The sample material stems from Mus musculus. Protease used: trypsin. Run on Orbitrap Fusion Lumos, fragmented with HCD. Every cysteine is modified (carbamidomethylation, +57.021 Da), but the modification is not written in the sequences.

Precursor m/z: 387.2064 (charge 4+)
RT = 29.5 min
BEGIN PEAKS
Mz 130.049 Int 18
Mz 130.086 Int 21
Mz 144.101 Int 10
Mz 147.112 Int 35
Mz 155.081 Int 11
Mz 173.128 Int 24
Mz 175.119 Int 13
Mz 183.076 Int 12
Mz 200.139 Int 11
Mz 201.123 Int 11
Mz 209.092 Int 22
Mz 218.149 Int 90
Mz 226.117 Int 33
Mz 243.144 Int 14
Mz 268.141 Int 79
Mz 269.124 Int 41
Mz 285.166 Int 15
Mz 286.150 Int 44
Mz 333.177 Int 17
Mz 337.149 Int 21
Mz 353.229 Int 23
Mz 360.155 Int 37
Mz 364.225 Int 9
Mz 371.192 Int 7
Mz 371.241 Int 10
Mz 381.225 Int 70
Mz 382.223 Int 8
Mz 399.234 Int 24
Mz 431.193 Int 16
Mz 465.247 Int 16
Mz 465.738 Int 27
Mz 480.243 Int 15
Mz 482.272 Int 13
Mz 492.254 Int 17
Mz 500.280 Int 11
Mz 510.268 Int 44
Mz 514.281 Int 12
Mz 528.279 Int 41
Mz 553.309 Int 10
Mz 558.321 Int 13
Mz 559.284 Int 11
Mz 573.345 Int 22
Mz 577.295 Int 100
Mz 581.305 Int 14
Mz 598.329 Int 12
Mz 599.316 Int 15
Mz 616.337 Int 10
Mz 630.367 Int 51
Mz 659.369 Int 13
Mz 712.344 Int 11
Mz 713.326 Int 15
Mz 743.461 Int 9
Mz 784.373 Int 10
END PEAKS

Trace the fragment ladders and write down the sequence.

For the precursor at m/z 387.2064 in charge state 4+, the neutral mass is 1544.796 Da.

y ions read from the C-terminal end; the starting point is water plus a proton (19.018):
y1 147.112: +128.094 = K
y2 218.149: +71.037 = A
y3 333.177: +115.028 = D
y4 480.243: +147.066 = F
y5 577.295: +97.052 = P
Spacing between the final y ion and MH+: 968.51 = a gap, left open

The b-ion series, read from the N-terminus, with a start of 1.007 (one proton):
b2 286.150: +285.143 = a gap that fits E + R, or V + W (order open)
b3 399.234: +113.084 = L/I
b4 528.279: +129.045 = E
b5 599.316: +71.037 = A

Between the cleavages of b 599.316 and y 577.295, by the precursor mass: 370.20 = a gap, left open

The steps fix [285.143 Da]LEA[370.20 Da]PFDAK, where a mass stands for residues that they leave open. L stands for leucine or isoleucine, which have the same mass.

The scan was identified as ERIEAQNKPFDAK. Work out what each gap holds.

- ER: calculated 285.144, observed 285.143
- QNK: calculated 370.196, observed 370.20
Whole peptide: calculated 1544.795 Da, measured 1544.796.

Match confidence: confident
Fragment assignments:
  147.112 y1
  218.149 y2
  333.177 y3
  480.243 y4
  577.295 y5
  286.150 b2
  399.234 b3
  528.279 b4
  599.316 b5
  130.086 y1-NH3
  200.139 y2-H2O
  201.123 y2-NH3
  559.284 y5-H2O
  465.247 y8-H2O^2+
  465.738 y8-NH3^2+
  268.141 b2-H2O
  269.124 b2-NH3
  381.225 b3-H2O
  510.268 b4-H2O
  581.305 b5-H2O
  371.241 a3
  500.280 a4
  243.144 NK internal
  360.155 PFD internal
  431.193 PFDA internal